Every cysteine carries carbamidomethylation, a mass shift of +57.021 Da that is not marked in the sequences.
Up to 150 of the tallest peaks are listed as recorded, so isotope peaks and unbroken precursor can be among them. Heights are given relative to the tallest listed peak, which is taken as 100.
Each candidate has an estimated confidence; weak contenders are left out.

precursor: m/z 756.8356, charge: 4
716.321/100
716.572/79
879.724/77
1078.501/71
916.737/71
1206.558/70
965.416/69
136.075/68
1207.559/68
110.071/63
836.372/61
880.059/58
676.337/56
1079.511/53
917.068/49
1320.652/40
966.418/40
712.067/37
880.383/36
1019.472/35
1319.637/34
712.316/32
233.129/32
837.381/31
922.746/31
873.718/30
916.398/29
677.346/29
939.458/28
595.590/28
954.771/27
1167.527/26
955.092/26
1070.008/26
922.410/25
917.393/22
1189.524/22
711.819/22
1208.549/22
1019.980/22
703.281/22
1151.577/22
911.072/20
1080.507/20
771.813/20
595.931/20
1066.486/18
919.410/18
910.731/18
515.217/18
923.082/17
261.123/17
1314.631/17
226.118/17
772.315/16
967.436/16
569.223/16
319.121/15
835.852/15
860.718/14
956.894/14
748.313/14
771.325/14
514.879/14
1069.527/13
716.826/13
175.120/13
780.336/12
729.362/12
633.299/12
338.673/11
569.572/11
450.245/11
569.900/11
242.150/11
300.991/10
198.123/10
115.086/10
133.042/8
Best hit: YPQGGSCHTCGSIYHLQIECPEFQR [probable, 90%]
PTMs: only the fixed ones
Molecular formula: C129H190N38O41S3
Monoisotopic mass: 3023.3113 Da
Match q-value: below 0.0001
Precursor neutral mass: 3023.313 Da
Order taken from the database: Y1-P2, Q3-I13, Y14-H15, P21-E22, F23-Q24
Peak identities: 110.071 [imm. H] | 133.042 [imm. C(cam)] | 136.075 [imm. Y] | 175.120 [y(1)] | 233.129 [a(2)] | 261.123 [b(2)] | 338.673 [y(5)++] | 450.245 [y(3)] | 569.223 [b(15)+++] | 676.337 [y(5)] | 677.346 [y(5) M+1] | 703.281 [b(13)++] | 836.372 [y(6)] | 837.381 [y(6) M+1] | 965.416 [y(7)] | 966.418 [y(7) M+1] | 1078.501 [y(8)] | 1079.511 [y(8) M+1] | 1080.507 [y(8) M+2] | 1189.524 [y(9)-NH3] | 1206.558 [y(9)] | 1207.559 [y(9) M+1] | 1319.637 [y(10)]

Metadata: Biological source: Toxoplasma gondii ME49. Conditions of this sample: strain: ME49; extract: in-gel tryptic digest. The digesting enzyme was trypsin. The mass spectrometer used for acquisition was Orbitrap Eclipse.